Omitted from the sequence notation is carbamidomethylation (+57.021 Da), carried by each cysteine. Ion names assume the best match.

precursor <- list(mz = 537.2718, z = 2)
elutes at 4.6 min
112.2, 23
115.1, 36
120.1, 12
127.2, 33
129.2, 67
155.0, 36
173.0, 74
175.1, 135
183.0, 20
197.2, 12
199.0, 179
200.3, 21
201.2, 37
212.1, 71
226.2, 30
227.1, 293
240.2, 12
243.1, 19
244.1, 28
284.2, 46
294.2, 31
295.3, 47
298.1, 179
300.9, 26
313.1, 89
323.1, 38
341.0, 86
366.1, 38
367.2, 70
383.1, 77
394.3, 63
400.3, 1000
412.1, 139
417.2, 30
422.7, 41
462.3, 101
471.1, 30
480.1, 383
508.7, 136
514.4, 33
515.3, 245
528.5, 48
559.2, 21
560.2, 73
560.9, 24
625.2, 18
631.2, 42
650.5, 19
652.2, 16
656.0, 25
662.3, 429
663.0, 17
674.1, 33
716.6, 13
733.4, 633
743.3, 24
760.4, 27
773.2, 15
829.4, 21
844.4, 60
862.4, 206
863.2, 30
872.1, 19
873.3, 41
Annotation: 175.1 y1, 400.3 y3, 515.3 y4, 662.3 y5, 733.4 y6, 367.2 y6^2+, 862.4 y7, 480.1 y8^2+, 508.7 y9^2+, 115.1 b2, 212.1 b3, 341.0 b4, 412.1 b5, 559.2 b6, 844.4 y7-H2O, 323.1 b4-H2O, 313.1 a4, 120.1 F immonium, 863.2 y7 isotope
Call: GGPEAFDPKR
How sure: 0.99
Theoretical neutral mass: 1072.5302 Da
Share of listed intensity explained: 65%
Precursor neutral mass: 1072.529 Da
Residues whose order the peaks leave open: P8-K9

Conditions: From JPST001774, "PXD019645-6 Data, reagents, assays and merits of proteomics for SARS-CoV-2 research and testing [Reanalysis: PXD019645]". The data also support Vero E6 genome annotation and spectral libraries for DIA and PRM assays of viral proteins. For digestion, trypsin was used. Data acquired on Orbitrap Fusion Lumos. Fragment masses are of low resolution, good to about 0.5 m/z.